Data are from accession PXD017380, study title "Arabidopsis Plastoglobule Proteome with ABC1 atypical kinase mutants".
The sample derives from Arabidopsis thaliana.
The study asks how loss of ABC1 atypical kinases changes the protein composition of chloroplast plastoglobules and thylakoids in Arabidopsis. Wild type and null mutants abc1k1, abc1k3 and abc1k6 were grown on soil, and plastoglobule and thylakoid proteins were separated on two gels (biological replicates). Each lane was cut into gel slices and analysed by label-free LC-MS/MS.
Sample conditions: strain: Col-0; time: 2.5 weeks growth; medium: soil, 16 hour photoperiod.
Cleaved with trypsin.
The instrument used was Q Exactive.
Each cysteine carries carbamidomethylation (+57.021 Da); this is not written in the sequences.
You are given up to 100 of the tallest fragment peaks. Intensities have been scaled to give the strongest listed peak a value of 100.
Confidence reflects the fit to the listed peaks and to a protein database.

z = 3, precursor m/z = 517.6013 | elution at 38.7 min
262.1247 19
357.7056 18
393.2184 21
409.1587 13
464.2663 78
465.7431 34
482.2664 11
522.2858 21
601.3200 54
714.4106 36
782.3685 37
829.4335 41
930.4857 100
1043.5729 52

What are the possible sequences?
VM(ox)NFLTDLHAAFR
Assignment confidence: 99%

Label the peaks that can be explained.
y3 +AFR = 393.2184, y4 +A = 464.2663, y5 +H = 601.3200, y6 +L = 714.4106, y6(2+) = 357.7056, y7 +D = 829.4335, y8 +T = 930.4857, y8(2+) = 465.7431, y9 +L = 1043.5729, y9(2+) = 522.2858

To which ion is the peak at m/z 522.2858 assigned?
Ion y9(2+) is the peak at m/z 522.2858: the last 9 residues (LTDLHAAFR), charge 2+.